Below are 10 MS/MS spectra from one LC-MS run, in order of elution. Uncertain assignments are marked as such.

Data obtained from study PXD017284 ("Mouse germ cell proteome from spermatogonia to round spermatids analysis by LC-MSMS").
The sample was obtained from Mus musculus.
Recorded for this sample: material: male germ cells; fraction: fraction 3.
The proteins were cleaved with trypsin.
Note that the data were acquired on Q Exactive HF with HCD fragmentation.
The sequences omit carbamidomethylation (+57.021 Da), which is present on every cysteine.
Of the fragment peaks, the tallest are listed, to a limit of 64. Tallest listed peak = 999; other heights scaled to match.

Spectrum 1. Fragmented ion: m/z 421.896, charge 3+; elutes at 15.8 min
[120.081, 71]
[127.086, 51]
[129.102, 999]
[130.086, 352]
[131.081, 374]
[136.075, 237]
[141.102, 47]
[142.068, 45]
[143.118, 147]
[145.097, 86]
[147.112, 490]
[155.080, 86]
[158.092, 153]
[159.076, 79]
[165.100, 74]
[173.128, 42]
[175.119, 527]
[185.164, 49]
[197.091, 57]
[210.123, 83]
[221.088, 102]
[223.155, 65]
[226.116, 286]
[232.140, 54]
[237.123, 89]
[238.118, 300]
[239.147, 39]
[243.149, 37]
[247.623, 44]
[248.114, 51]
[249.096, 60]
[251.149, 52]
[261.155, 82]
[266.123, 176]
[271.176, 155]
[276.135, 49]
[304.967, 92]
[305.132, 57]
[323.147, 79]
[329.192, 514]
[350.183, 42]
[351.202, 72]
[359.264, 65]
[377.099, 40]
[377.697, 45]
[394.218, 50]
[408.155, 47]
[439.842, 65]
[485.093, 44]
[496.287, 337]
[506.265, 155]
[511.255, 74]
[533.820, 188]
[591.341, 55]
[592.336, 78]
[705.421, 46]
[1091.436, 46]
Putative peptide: GAHGGGRSVRPGR - leaning, 80%; alternatively none of these - doubtful, 20%
Peak identities:
- y1-NH3, 158.092
- y3++, 165.100
- y1, 175.119
- y2, 232.140
- y4++, 243.149
- b3-H2O, 248.114
- b3, 266.123
- b4-H2O, 305.132
- b4, 323.147
- y3, 329.192

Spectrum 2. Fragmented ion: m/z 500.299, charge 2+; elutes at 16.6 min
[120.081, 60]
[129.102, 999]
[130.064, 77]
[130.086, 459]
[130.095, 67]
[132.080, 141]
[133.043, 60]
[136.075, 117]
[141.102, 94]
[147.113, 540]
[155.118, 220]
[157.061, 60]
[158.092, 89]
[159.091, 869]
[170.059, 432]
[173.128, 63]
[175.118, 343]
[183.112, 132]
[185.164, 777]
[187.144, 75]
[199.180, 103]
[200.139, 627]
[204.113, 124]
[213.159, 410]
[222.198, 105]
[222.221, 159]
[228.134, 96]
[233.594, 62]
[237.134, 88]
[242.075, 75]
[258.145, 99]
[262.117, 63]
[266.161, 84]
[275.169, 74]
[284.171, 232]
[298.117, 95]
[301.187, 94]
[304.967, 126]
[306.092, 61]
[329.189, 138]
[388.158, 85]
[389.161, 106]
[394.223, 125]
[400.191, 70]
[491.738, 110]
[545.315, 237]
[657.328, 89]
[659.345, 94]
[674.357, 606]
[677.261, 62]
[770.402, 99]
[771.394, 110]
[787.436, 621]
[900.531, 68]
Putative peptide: VLIEQNRK - fairly confident, 90%
Molecular formula: C43H78N14O13 | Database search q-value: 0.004 | From protein: Multifunctional procollagen lysine hydroxylase and glycosyltransferase LH3 (Plod3, Q9R0E1)
Peak identities:
- y1-H2O, 129.102
- y1-NH3, 130.086
- y1, 147.113
- a2, 185.164
- b2, 213.159
- y6++, 394.223
- y4, 545.315
- y5-NH3, 657.328
- y5, 674.357
- y6-NH3, 770.402
- y6, 787.436
- y7, 900.531

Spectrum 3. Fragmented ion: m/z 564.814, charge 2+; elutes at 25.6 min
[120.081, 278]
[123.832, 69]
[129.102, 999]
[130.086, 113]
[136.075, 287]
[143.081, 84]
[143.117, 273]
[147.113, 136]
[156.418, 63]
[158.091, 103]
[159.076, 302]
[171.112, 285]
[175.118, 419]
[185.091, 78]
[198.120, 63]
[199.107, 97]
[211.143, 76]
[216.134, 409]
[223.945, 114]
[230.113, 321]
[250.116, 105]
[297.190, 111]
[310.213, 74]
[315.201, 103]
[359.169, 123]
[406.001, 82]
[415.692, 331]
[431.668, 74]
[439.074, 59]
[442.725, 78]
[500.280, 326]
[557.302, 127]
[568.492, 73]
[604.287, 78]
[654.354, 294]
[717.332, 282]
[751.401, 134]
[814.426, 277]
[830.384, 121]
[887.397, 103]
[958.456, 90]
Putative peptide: KSVTPDPKEK - doubtful, 35%; alternatively none of these - leaning, 65%
Peak identities:
- y1-H2O, 129.102
- y1-NH3, 130.086
- y1, 147.113
- b2-H2O, 198.120
- b2-NH3, 199.107
- b2, 216.134
- b3-H2O, 297.190
- b3, 315.201
- y7, 814.426

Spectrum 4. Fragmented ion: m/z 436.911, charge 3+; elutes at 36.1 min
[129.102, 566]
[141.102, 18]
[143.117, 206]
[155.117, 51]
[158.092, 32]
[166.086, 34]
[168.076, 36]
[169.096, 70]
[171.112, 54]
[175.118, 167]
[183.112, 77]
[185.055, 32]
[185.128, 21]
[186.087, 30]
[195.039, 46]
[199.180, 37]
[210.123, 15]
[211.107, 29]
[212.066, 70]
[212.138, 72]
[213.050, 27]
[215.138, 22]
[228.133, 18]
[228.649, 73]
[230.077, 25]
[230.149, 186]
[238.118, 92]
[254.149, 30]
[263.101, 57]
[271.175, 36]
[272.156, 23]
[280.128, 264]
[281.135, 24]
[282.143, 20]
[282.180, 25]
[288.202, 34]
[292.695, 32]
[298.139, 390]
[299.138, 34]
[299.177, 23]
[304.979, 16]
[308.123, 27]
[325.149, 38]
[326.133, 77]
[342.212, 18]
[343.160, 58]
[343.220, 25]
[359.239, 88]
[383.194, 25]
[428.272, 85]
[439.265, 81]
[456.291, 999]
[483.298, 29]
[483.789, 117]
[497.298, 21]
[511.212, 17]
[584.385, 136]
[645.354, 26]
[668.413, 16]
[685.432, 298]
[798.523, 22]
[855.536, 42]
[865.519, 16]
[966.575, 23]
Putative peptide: unknown

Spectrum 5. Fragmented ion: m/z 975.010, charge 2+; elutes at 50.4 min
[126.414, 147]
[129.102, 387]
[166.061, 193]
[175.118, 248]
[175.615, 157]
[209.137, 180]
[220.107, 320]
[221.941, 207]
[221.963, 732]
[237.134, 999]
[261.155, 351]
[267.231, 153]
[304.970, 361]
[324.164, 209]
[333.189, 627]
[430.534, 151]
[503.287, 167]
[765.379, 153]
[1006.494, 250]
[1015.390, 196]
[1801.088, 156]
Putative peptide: VHSQGQQLQQLQAELNK - fairly confident, 90%
Molecular formula: C82H137N27O28 | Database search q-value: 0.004 | From protein: Sperm-associated antigen 4 protein (Spag4, Q9JJF2)
Peak identities:
- y1-H2O, 129.102
- a2, 209.137
- b2, 237.134
- y2, 261.155
- b3, 324.164
- y4, 503.287
- b7, 765.379
- b9, 1006.494

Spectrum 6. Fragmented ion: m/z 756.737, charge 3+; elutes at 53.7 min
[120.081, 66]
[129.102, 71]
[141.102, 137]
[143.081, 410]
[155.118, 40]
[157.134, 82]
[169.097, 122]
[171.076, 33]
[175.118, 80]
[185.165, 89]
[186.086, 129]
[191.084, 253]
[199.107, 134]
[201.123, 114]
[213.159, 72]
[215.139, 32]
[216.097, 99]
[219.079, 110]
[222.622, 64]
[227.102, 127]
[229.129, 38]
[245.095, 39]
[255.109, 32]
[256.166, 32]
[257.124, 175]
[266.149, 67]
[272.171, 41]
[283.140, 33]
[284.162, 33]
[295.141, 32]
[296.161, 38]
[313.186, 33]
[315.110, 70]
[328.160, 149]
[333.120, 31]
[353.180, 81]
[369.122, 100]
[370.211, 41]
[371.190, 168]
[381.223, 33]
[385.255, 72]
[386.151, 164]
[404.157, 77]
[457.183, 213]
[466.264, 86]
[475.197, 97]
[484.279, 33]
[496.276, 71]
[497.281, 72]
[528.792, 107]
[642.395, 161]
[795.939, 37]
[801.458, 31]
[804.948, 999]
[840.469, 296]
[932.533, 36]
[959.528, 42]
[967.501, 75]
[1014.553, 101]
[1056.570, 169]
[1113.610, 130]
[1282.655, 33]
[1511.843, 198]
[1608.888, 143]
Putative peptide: no peptide assigned

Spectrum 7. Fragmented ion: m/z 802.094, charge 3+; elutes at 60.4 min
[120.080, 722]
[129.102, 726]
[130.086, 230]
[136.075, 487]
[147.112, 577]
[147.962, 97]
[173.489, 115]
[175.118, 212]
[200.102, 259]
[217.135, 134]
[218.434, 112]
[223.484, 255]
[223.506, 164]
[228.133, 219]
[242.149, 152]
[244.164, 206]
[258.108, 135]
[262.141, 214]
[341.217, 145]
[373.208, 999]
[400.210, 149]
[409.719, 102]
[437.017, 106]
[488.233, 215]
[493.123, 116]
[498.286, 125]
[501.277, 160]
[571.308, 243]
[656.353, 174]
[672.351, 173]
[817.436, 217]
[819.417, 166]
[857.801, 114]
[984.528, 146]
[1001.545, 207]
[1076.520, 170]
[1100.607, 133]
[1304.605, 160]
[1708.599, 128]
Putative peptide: no peptide assigned

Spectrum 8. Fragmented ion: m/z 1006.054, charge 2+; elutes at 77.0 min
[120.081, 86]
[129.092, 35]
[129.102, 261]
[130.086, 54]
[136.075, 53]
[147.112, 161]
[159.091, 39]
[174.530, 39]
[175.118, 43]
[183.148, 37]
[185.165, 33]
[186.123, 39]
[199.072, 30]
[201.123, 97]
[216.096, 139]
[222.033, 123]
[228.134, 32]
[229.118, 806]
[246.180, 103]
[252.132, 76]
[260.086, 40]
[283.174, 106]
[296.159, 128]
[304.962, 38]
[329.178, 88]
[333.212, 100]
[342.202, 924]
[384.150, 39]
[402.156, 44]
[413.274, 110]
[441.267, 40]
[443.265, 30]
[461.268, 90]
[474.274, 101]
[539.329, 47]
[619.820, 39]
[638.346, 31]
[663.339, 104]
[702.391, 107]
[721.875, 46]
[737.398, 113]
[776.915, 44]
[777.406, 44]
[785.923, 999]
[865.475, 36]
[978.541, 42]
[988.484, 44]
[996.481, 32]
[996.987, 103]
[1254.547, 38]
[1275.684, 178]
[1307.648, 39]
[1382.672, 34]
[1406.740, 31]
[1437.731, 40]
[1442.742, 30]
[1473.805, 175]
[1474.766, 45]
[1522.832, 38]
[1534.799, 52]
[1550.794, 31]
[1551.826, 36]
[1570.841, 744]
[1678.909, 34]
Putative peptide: unidentified

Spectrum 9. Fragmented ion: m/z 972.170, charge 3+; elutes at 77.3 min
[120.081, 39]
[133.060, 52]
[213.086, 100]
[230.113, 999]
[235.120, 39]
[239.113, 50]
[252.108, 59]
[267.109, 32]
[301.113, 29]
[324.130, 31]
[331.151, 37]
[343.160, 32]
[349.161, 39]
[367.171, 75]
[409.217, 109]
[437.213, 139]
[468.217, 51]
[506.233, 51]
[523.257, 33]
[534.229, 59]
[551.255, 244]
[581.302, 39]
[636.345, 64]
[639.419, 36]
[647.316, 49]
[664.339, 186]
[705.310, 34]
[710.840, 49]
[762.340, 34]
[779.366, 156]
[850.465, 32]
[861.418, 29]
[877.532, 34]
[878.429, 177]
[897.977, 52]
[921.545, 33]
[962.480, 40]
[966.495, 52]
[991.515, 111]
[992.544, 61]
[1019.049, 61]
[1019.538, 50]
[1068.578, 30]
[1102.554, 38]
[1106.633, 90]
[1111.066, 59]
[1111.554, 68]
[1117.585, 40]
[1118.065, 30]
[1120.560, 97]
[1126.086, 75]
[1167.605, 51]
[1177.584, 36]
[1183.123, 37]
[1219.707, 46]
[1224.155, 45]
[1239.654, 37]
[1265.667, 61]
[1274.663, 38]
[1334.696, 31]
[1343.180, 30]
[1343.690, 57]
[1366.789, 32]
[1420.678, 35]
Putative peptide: no reliable match

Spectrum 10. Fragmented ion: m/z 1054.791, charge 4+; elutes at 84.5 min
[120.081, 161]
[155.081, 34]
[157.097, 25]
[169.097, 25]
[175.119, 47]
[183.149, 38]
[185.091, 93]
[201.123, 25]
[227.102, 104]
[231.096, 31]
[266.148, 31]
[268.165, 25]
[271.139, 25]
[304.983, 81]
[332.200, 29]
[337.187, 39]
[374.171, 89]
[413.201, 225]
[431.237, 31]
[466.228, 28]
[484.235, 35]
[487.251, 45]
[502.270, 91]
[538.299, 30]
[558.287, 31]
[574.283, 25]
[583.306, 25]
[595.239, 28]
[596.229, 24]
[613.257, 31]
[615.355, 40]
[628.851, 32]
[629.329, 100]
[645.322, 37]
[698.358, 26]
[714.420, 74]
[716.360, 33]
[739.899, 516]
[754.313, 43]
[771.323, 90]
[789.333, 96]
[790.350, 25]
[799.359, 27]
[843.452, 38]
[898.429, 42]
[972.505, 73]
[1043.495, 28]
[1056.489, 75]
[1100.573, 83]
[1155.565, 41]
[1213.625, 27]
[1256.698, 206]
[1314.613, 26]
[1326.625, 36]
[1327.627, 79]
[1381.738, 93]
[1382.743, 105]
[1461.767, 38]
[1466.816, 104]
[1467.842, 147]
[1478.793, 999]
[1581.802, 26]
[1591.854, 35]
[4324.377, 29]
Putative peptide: no peptide assigned